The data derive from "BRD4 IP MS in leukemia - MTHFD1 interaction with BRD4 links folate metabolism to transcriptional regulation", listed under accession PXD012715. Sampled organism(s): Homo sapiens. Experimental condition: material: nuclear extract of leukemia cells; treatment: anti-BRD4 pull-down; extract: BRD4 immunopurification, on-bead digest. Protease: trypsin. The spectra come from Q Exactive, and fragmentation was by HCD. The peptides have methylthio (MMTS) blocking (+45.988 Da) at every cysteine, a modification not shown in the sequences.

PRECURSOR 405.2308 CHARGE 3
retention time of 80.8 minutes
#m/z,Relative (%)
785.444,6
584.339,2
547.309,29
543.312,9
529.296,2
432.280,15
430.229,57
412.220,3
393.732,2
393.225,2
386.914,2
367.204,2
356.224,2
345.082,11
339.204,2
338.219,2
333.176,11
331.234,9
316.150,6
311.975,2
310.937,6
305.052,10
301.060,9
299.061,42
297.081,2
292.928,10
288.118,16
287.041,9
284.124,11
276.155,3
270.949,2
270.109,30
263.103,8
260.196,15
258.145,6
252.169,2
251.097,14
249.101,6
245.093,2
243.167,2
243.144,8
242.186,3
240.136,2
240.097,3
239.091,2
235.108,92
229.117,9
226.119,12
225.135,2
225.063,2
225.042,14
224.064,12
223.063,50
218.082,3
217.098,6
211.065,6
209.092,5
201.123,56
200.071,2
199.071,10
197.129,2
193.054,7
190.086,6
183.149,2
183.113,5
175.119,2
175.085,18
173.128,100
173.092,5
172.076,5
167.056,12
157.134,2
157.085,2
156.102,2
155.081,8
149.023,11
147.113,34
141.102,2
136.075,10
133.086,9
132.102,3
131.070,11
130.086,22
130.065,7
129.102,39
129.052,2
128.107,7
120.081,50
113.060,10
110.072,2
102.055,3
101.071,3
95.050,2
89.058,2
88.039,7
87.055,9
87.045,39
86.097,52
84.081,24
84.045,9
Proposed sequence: SLDINKLPGEK - 0.99
Modified residues: none; Chemical formula: C53H92N14O18; Theoretical neutral mass: 1212.6714 Da; Share of listed intensity explained: 39%; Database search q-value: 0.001; Cleavage: one end was not made by the enzyme
Assignments:
mz,ion
147.11,y1
276.16,y2
333.18,y3
430.23,y4
543.31,y5
785.44,y7
393.23,y7++
201.12,b2
316.15,b3
129.10,y1-H2O
130.09,y1-NH3
258.15,y2-H2O
412.22,y4-H2O
183.11,b2-H2O
173.13,a2
284.12,PGE internal
84.05,E-H2O immonium
84.08,K-NH3 immonium
86.10,L/I immonium
87.06,N immonium
88.04,D immonium
102.06,E immonium